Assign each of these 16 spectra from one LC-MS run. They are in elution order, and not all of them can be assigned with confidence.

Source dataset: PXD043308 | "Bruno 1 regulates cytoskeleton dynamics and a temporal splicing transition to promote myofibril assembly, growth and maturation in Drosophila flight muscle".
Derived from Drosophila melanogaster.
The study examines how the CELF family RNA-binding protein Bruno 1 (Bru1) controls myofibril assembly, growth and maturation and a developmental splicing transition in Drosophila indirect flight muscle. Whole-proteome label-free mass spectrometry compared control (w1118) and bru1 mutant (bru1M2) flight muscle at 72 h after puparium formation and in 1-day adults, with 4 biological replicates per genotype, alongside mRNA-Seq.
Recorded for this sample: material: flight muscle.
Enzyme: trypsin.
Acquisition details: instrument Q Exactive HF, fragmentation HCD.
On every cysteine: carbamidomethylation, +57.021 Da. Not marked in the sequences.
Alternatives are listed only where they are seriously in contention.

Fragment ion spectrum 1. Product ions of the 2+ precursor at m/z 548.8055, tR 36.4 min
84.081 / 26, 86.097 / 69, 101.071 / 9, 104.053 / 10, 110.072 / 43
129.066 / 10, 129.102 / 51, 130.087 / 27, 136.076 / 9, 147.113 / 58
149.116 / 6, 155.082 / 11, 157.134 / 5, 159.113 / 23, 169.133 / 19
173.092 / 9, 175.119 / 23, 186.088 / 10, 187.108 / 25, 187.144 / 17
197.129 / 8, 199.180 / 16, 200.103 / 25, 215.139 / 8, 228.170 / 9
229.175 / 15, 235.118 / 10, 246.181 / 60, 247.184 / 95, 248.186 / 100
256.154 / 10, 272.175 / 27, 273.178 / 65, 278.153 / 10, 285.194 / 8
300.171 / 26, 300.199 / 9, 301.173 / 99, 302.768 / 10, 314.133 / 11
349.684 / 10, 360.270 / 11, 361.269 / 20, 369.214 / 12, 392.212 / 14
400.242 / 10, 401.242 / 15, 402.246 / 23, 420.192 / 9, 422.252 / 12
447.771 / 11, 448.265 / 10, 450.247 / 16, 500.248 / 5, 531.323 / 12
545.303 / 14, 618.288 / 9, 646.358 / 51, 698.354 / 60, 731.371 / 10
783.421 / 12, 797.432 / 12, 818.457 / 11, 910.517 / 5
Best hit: GAAIHPTGLMK selected as M+1 (prob. 99%)
Mods: none
Observed mass: 1095.596 Da (M+1 peak)
Peak identities:
147.113: y(1)
278.153: y(2)
448.265: y(4)
646.358: y(6)
783.421: y(7)
392.212: y(7) 2+
129.066: b(2)
200.103: b(3)
450.247: b(5)
818.457: b(9)
129.102: y(1)-H2O
130.087: y(1)-NH3
101.071: a(2)
422.252: a(5)
369.214: int PTGL
84.081: Imm-K-NH3
86.097: Imm-L/I
104.053: Imm-M
110.072: Imm-H

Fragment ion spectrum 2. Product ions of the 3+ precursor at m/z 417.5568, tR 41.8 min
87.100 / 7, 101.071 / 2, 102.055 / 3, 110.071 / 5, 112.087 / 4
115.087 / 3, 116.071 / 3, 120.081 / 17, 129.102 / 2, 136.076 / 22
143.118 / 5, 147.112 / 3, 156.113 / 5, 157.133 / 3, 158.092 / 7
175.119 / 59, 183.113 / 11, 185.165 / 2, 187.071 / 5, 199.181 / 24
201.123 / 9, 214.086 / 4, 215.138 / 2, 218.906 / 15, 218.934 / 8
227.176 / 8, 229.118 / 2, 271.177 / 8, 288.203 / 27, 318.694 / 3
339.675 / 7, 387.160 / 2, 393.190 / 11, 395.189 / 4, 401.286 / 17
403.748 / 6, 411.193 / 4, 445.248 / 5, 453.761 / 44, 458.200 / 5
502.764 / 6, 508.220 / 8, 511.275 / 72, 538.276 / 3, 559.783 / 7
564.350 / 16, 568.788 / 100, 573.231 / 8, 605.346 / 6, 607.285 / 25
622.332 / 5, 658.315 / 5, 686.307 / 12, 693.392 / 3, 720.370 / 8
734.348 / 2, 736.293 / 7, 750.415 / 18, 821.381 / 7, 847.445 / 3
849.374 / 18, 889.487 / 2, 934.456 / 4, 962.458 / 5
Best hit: LDDRGEYIIR selected as M+1 (prob. 99%)
Mods: none
Observed mass: 1249.649 Da (M+1 peak)
Peak identities:
175.119: y(1)
288.203: y(2)
401.286: y(3)
564.350: y(4)
693.392: y(5)
750.415: y(6)
453.761: y(7) 2+
511.275: y(8) 2+
568.788: y(9) 2+
229.118: b(2)
686.307: b(6)
849.374: b(7)
962.458: b(8)
538.276: b(9) 2+
158.092: y(1)-NH3
271.177: y(2)-NH3
889.487: y(7)-NH3
445.248: y(7)-NH3 2+
502.764: y(8)-NH3 2+
559.783: y(9)-H2O 2+
201.123: a(2)
658.315: a(6)
821.381: a(7)
187.071: int GE
199.181: int II-CO
227.176: int II
387.160: int DDR
458.200: int DRGE
102.055: Imm-E
112.087: Imm-R-NH3
136.076: Imm-Y

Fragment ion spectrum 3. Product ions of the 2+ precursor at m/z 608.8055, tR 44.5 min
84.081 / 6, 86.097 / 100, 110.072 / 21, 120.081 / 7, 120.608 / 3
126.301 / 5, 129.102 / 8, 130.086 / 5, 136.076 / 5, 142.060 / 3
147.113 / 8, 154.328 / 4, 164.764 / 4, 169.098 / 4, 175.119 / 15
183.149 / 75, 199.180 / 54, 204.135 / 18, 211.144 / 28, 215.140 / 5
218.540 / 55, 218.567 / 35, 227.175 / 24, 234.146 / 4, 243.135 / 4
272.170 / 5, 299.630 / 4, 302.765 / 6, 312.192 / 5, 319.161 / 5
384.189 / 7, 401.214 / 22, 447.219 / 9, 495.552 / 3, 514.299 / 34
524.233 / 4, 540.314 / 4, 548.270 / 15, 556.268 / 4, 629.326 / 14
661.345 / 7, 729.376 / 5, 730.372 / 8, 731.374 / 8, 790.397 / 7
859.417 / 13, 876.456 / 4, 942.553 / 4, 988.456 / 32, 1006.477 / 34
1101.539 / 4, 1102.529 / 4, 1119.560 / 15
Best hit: PLTDELTGADGK (prob. 99%)
Mods: none
Precursor error: -1.5 ppm
Observed mass: 1215.596 Da
Peptide ends: one end was not made by the enzyme
Peak identities:
147.113: y(1)
204.135: y(2)
319.161: y(3)
447.219: y(5)
548.270: y(6)
661.345: y(7)
790.397: y(8)
1006.477: y(10)
1119.560: y(11)
211.144: b(2)
312.192: b(3)
556.268: b(5)
129.102: y(1)-H2O
130.086: y(1)-NH3
988.456: y(10)-H2O
1101.539: y(11)-H2O
1102.529: y(11)-NH3
183.149: a(2)
215.140: int LT
243.135: int EL
84.081: Imm-K-NH3
86.097: Imm-L/I

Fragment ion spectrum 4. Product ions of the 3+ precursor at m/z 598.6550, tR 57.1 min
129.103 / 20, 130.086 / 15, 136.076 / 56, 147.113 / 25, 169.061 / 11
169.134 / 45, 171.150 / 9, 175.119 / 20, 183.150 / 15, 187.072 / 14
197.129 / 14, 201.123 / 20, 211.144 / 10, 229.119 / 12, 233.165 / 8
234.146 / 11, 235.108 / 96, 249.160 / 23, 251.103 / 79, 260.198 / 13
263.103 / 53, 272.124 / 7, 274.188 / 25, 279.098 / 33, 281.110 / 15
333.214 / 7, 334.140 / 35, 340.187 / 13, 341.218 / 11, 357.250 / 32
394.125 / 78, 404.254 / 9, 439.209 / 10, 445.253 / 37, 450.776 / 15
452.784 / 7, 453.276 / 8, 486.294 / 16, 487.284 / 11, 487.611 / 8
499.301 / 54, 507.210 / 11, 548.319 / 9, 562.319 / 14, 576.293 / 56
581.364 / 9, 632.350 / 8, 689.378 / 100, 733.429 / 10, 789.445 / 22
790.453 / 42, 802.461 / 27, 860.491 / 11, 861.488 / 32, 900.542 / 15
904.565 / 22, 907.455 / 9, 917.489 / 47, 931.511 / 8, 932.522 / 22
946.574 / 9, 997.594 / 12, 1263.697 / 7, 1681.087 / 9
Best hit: EGFPVEETPSHIIPIK selected as M+1 (prob. 90%)
Mods: none
Observed mass: 1792.943 Da (M+1 peak)
Peak identities:
147.113: y(1)
260.198: y(2)
357.250: y(3)
904.565: y(8)
452.784: y(8) 2+
1263.697: y(11)
632.350: y(11) 2+
187.072: b(2)
334.140: b(3)
129.103: y(1)-H2O
130.086: y(1)-NH3
169.061: b(2)-H2O

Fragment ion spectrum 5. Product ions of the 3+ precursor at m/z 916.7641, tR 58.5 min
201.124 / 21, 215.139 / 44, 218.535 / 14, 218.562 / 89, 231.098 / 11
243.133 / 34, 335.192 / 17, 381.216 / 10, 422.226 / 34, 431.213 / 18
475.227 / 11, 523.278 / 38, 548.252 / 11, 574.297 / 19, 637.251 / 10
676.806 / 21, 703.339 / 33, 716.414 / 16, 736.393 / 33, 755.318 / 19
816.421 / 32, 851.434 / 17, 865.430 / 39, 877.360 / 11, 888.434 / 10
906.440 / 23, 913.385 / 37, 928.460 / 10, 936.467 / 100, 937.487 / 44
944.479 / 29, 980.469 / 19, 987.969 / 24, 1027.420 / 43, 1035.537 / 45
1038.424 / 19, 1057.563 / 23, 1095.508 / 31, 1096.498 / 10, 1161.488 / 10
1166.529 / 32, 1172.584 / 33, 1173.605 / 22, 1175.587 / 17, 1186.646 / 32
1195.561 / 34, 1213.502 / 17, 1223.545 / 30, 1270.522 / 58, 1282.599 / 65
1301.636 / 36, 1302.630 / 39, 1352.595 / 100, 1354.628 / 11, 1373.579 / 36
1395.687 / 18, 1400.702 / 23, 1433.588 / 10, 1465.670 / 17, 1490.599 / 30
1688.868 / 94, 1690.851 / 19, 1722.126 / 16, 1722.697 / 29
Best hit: LVIHDASDEDAGEISCVAENVTSSTK selected as M+1 (prob. 99%)
Mods: only the fixed ones
Observed mass: 2747.270 Da (M+1 peak)
Peak identities:
335.192: y(3)
422.226: y(4)
523.278: y(5)
865.430: y(8)
936.467: y(9)
1035.537: y(10)
1195.561: y(11)
1282.599: y(12)
1395.687: y(13)
736.393: b(7)
851.434: b(8)
980.469: b(9)
1095.508: b(10)
548.252: b(10) 2+
1166.529: b(11)
1223.545: b(12)
1352.595: b(13)
676.806: b(13) 2+
1465.670: b(14)

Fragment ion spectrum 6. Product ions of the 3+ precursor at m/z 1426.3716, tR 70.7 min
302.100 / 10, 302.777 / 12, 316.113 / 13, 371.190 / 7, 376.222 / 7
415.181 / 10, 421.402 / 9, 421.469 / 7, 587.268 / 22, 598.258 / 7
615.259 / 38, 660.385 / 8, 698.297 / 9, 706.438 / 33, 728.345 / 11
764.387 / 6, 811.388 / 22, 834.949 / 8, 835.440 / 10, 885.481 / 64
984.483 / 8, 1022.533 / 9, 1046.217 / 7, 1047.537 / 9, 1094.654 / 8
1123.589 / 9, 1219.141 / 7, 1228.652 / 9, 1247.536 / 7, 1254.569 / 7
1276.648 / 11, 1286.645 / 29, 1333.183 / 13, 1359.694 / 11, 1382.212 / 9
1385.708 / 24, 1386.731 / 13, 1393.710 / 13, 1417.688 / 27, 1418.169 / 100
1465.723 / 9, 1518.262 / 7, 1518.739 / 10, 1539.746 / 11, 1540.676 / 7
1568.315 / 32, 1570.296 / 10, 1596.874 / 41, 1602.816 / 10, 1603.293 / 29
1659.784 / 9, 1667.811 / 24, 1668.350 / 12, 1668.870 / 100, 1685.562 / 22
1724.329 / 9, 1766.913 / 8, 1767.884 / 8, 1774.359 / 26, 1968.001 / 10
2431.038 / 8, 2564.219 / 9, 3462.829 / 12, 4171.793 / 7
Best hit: AEDEGLITIEGIN(+0.98)GGHVHIDYNCVPSVVYTHPEVAWVGK selected as M+1 (prob. 50%); AEDEGLITIEGINGGHVHIDYNCVPSVVYTHPEVAWVGK selected as M+2 (prob. 30%); AEDEGLITIEGINGGHVHIDYN(+0.98)CVPSVVYTHPEVAWVGK selected as M+1 (prob. 10%)
Observed mass: 4276.093 Da (M+1 peak)
Peak identities (first sequence):
885.481: y(8)
1022.533: y(9)
1123.589: y(10)
1286.645: y(11)
1385.708: y(12)
1668.870: y(15)
834.949: y(15) 2+
1603.293: y(29) 2+
1667.811: y(30) 2+
1724.329: y(31) 2+
316.113: b(3)
615.259: b(6)
728.345: b(7)
1276.648: y(22)-H2O 2+
811.388: b(8)-H2O
587.268: a(6)
302.100: int DEG
415.181: int DEGL

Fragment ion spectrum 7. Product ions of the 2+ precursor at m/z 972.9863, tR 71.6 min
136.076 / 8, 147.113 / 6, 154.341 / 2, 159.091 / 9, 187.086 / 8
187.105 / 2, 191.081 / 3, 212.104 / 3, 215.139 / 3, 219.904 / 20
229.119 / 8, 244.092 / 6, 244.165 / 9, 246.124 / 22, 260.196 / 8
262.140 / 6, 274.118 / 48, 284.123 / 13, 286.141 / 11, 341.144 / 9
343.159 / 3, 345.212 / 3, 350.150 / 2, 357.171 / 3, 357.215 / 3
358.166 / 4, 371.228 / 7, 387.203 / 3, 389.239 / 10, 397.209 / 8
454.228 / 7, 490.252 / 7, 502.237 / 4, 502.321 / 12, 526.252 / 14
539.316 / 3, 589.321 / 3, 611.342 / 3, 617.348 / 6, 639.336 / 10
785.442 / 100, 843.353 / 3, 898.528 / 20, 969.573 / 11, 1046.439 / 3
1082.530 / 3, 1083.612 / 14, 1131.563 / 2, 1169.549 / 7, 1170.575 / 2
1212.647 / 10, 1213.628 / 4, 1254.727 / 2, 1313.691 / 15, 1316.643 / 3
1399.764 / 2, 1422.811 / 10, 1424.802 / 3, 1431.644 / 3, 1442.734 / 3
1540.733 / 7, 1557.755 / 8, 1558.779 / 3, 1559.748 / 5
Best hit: SWLDETENALPADIELK selected as M+1 (prob. 99%)
Mods: none
Observed mass: 1943.958 Da (M+1 peak)
Peak identities:
147.113: y(1)
260.196: y(2)
389.239: y(3)
502.321: y(4)
617.348: y(5)
785.442: y(7)
898.528: y(8)
1083.612: y(10)
1212.647: y(11)
1313.691: y(12)
1442.734: y(13)
1557.755: y(14)
274.118: b(2)
387.203: b(3)
1046.439: b(9)
371.228: y(3)-H2O
1540.733: y(14)-NH3
843.353: b(7)-H2O
246.124: a(2)
229.119: int LD
244.092: int EN
284.123: int PAD
397.209: int LPAD
526.252: int PADIE
639.336: int PADIEL
159.091: Imm-W

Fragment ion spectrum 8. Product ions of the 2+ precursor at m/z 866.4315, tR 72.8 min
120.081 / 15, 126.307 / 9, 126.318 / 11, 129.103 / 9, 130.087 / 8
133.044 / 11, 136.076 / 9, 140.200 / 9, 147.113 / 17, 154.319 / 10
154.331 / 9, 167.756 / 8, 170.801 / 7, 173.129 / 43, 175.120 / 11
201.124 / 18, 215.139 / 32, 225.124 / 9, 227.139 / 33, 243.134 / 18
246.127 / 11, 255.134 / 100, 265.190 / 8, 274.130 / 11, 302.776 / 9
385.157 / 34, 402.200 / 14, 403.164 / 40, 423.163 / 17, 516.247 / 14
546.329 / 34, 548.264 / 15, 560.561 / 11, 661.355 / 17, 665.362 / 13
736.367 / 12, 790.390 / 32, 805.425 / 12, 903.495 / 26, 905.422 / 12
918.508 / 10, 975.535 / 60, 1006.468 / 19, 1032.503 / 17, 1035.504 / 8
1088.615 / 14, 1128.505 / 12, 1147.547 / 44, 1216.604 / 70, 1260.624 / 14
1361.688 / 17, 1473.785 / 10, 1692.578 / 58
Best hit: (+26.02)-LDFNPLTDELTGADGK (prob. 85%)
Mods: an acetaldehyde adduct on the N-terminus
Precursor error: +7.0 ppm
Observed mass: 1730.848 Da
Peak identities:
147.113: y(1)
548.264: y(6)
661.355: y(7)
790.390: y(8)
905.422: y(9)
1006.468: y(10)
1216.604: y(12)
255.134: b(2)
402.200: b(3)
516.247: b(4)
129.103: y(1)-H2O
130.087: y(1)-NH3
227.139: a(2)
120.081: Imm-F

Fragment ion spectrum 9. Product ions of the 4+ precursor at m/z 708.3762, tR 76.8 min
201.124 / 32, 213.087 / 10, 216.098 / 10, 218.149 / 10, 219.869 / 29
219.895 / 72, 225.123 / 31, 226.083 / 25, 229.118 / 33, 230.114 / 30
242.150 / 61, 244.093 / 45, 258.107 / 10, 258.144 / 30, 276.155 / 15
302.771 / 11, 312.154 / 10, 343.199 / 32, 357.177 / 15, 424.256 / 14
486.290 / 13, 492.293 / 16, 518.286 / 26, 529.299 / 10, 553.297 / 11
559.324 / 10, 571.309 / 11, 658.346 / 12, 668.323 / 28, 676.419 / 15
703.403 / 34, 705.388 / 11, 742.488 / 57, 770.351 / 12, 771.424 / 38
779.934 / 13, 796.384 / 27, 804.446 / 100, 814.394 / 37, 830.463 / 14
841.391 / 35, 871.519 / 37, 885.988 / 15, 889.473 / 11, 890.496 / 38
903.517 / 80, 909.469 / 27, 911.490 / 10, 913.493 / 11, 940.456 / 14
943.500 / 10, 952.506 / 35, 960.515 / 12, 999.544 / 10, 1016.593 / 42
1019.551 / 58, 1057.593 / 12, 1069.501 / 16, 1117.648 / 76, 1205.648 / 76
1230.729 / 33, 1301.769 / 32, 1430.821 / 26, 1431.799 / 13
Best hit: IQTVENELDQTQEALTLVTGKLEEK selected as M+1 (prob. 95%)
Mods: none
Observed mass: 2829.476 Da (M+1 peak)
Peak identities:
276.155: y(2)
518.286: y(4)
703.403: y(6)
804.446: y(7)
903.517: y(8)
1016.593: y(9)
1117.648: y(10)
559.324: y(10) 2+
1230.729: y(11)
1301.769: y(12)
1430.821: y(13)
779.934: y(14) 2+
830.463: y(15) 2+
242.150: b(2)
343.199: b(3)
571.309: b(5)
814.394: b(7)
258.144: y(2)-H2O
771.424: y(14)-NH3 2+
885.988: y(16)-NH3 2+
943.500: y(17)-NH3 2+
999.544: y(18)-H2O 2+
225.123: b(2)-NH3
424.256: b(4)-H2O
553.297: b(5)-H2O
668.323: b(6)-NH3
796.384: b(7)-H2O
909.469: b(8)-H2O
201.124: int TV
216.098: int EN-CO
226.083: int EN-H2O
229.118: int VE
230.114: int QT
244.093: int EN
258.107: int QE
357.177: int NEL

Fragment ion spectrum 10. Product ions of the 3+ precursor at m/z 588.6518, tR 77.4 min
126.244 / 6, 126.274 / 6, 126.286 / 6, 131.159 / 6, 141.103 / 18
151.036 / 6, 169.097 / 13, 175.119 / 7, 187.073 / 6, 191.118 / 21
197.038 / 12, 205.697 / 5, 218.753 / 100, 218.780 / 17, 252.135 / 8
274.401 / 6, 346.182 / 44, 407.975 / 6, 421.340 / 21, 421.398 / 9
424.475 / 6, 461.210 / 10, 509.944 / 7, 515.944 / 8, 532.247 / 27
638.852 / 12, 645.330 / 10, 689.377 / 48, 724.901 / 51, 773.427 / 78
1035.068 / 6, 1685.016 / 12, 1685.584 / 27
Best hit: not identified
Observed mass: 1762.934 Da

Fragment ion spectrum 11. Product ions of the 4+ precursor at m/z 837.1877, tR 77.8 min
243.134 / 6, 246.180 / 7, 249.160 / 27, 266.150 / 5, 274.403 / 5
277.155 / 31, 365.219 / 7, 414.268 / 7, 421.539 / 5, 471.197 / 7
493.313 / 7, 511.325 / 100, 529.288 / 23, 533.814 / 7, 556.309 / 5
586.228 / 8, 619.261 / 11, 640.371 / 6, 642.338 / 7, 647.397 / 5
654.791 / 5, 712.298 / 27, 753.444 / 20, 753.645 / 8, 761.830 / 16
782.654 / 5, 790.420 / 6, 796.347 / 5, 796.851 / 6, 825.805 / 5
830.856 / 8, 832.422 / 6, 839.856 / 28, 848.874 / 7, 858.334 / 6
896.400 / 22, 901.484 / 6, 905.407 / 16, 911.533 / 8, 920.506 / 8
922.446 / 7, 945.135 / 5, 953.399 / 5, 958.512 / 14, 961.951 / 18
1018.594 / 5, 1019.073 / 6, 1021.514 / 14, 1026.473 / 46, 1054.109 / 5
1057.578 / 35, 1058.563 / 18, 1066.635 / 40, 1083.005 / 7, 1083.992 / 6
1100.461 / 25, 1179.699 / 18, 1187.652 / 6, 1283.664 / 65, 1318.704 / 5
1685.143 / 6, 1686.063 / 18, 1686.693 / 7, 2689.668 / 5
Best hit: AFDHDGAGSIEHADVSSILEILGQKLEPPAVK selected as M+2 (prob. 99%)
Mods: none
Observed mass: 3344.722 Da (M+2 peak)
Peak identities:
246.180: y(2)
414.268: y(4)
511.325: y(5)
640.371: y(6)
753.444: y(7)
1066.635: y(10)
533.814: y(10) 2+
1179.699: y(11)
911.533: y(17) 2+
1018.594: y(19) 2+
1054.109: y(20) 2+
958.512: y(28) 3+
471.197: b(4)
586.228: b(5)
858.334: b(9)
1100.461: b(11)
619.261: b(12) 2+
654.791: b(13) 2+
712.298: b(14) 2+
761.830: b(15) 2+
848.874: b(17) 2+
905.407: b(18) 2+
961.951: b(19) 2+
1026.473: b(20) 2+
1083.005: b(21) 2+
945.135: b(27) 3+
953.399: b(10)-H2O
796.347: b(16)-H2O 2+
839.856: b(17)-H2O 2+
896.400: b(18)-H2O 2+
832.422: p-NH3 4+
243.134: int IE
266.150: int PPA
365.219: int PPAV
796.851: b(16)-H2O 2+ M+1

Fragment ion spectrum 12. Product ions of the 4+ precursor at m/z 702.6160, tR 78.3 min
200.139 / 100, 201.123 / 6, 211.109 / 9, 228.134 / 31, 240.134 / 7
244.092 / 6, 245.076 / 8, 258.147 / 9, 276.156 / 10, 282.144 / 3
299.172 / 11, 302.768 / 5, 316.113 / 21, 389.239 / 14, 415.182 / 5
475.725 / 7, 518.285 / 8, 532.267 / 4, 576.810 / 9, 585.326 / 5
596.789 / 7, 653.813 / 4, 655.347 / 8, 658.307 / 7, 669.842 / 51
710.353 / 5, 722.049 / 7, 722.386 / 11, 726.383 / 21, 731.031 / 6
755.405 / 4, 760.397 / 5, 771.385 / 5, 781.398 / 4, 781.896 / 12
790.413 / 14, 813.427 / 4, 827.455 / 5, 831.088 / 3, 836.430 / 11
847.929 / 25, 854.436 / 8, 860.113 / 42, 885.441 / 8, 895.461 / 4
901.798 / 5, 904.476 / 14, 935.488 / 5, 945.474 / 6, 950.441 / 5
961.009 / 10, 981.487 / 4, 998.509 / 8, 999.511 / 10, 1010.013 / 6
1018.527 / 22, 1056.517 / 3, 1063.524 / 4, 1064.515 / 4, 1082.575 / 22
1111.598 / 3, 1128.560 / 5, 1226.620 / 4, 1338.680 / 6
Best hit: NLADEVKDLLDQIGEGGRNIHEIEK selected as M+2 (prob. 99%)
Mods: none
Observed mass: 2806.435 Da (M+2 peak)
Peak identities:
276.156: y(2)
389.239: y(3)
518.285: y(4)
655.347: y(5)
576.810: y(10) 2+
1338.680: y(12)
669.842: y(12) 2+
726.383: y(13) 2+
790.413: y(14) 2+
847.929: y(15) 2+
904.476: y(16) 2+
961.009: y(17) 2+
1018.527: y(18) 2+
1082.575: y(19) 2+
722.049: y(19) 3+
836.430: y(22) 3+
860.113: y(23) 3+
228.134: b(2)
299.172: b(3)
885.441: b(8)
998.509: b(9)
1111.598: b(10)
1226.620: b(11)
258.147: y(2)-H2O
781.398: y(14)-H2O 2+
781.896: y(14)-NH3 2+
895.461: y(16)-H2O 2+
1010.013: y(18)-NH3 2+
211.109: b(2)-NH3
282.144: b(3)-NH3
981.487: b(9)-NH3
200.139: a(2)
244.092: int DQ
245.076: int DE
316.113: int ADE
415.182: int ADEV
722.386: y(19) 3+ M+1
999.511: b(9) M+1

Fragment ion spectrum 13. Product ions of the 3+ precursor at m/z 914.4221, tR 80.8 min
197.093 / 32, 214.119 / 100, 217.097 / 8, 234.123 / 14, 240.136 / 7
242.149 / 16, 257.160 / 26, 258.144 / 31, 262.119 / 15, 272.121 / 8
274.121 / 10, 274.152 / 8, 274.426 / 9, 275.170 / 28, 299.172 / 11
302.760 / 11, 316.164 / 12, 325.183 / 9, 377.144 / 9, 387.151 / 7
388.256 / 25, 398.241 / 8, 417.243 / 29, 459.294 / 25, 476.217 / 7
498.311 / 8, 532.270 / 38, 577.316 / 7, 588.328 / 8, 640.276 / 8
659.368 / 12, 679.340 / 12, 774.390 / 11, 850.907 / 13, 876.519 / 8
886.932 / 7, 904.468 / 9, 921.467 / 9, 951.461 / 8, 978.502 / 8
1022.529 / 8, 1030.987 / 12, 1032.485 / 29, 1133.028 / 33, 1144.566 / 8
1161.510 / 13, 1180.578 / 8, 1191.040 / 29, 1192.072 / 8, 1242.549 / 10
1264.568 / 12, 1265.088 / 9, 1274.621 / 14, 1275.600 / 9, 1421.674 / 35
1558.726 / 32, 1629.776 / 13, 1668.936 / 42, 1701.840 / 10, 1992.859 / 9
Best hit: VNFDGFCSIAAHFLEEEDAEAIQK selected as M+1 (prob. 99%)
Mods: only the fixed ones
Observed mass: 2740.244 Da (M+1 peak)
Peak identities:
275.170: y(2)
388.256: y(3)
459.294: y(4)
588.328: y(5)
659.368: y(6)
774.390: y(7)
1032.485: y(9)
1161.510: y(10)
1274.621: y(11)
1421.674: y(12)
1558.726: y(13)
1629.776: y(14)
850.907: y(15) 2+
1030.987: y(18) 2+
1133.028: y(20) 2+
214.119: b(2)
476.217: b(4)
257.160: y(2)-H2O
258.144: y(2)-NH3
197.093: b(2)-NH3
234.123: int NF-CO
242.149: int IQ
262.119: int NF
377.144: int NFD
387.151: int DAEA

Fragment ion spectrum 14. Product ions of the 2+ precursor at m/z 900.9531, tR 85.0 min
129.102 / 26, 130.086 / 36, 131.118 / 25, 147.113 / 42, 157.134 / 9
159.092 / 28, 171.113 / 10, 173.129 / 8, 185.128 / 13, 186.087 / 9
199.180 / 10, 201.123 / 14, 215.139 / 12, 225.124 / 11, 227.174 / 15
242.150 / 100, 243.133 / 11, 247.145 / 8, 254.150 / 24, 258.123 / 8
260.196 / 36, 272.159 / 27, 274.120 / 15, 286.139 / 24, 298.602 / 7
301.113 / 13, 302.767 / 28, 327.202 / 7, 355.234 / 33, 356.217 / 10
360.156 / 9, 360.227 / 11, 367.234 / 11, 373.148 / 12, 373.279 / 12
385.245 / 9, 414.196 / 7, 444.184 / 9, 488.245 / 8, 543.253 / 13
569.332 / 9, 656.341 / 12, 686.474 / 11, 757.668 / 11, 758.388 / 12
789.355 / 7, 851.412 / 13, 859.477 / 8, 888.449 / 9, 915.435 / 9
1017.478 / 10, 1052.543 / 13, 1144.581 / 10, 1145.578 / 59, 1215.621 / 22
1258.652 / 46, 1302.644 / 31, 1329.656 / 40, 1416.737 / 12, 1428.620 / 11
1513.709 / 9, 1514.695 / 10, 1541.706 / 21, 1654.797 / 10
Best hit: VADWALGEAMAFGSLLK with a sodium ion in place of a proton (+21.982 Da); the site is not settled (prob. 90%)
Observed mass: 1799.892 Da
Peak identities:
147.113: y(1)
260.196: y(2)
373.279: y(3)
1145.578: y(11)
1258.652: y(12)
758.388: y(14) 2+
851.412: y(16) 2+
171.113: b(2)
286.139: b(3)
543.253: b(5)
656.341: b(6)
1428.620: b(14)
1541.706: b(15)
1654.797: b(16)
129.102: y(1)-H2O
130.086: y(1)-NH3
1513.709: a(15)
242.150: int ALG
274.120: int AMA
373.148: int ADW
444.184: int ADWA
159.092: Imm-W

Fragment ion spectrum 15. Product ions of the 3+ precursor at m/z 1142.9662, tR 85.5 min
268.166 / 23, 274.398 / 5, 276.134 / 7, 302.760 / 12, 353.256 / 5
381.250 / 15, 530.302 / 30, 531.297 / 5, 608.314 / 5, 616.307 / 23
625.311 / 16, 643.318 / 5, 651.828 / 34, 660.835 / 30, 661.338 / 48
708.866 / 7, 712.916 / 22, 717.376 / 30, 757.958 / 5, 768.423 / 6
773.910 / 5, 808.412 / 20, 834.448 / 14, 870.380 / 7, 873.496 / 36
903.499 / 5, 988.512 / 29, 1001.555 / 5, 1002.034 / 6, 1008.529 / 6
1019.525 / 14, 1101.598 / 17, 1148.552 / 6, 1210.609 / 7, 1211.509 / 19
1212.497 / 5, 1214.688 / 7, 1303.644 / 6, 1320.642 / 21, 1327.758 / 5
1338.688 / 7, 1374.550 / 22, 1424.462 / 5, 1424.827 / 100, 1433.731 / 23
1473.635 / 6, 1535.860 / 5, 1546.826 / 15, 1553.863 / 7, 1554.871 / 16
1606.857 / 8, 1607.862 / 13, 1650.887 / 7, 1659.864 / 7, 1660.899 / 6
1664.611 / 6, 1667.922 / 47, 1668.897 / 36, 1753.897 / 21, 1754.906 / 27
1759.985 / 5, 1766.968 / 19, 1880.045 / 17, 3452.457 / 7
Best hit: LVEQHNLNAETAIILVNEPILLDHFLSITR selected as M+1 (prob. 98%)
Mods: none
Observed mass: 3425.877 Da (M+1 peak)
Peak identities:
873.496: y(7)
988.512: y(8)
1101.598: y(9)
1214.688: y(10)
1327.758: y(11)
1424.827: y(12)
712.916: y(12) 2+
1553.863: y(13)
1667.922: y(14)
1766.968: y(15)
1880.045: y(16)
834.448: b(7)
1019.525: b(9)
1148.552: b(10)
625.311: b(11) 2+
1320.642: b(12)
660.835: b(12) 2+
1433.731: b(13)
717.376: b(13) 2+
1546.826: b(14)
773.910: b(14) 2+
1535.860: y(13)-H2O
768.423: y(13)-H2O 2+
1650.887: y(14)-NH3
616.307: b(11)-H2O 2+
1303.644: b(12)-NH3
651.828: b(12)-H2O 2+
708.866: b(13)-NH3 2+
661.338: b(12) 2+ M+1
1554.871: y(13) M+1

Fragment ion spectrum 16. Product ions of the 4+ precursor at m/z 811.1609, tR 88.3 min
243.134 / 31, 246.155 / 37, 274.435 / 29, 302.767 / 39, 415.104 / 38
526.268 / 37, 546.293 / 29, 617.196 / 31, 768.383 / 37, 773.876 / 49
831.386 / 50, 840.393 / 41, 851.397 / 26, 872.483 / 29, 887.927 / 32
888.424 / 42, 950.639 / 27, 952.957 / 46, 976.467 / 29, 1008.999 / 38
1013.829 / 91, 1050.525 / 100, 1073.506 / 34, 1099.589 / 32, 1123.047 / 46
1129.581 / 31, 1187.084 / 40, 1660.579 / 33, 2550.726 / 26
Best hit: SLLESSLHQVEIELDSVRNQLEEESEAR selected as M+2 (prob. 90%)
Mods: none
Observed mass: 3240.614 Da (M+2 peak)
Peak identities:
246.155: y(2)
773.876: y(13) 2+
831.386: y(14) 2+
887.927: y(15) 2+
1008.999: y(17) 2+
1073.506: y(18) 2+
1123.047: y(19) 2+
1187.084: y(20) 2+
1013.829: y(26) 3+
888.424: y(15) 2+ M+1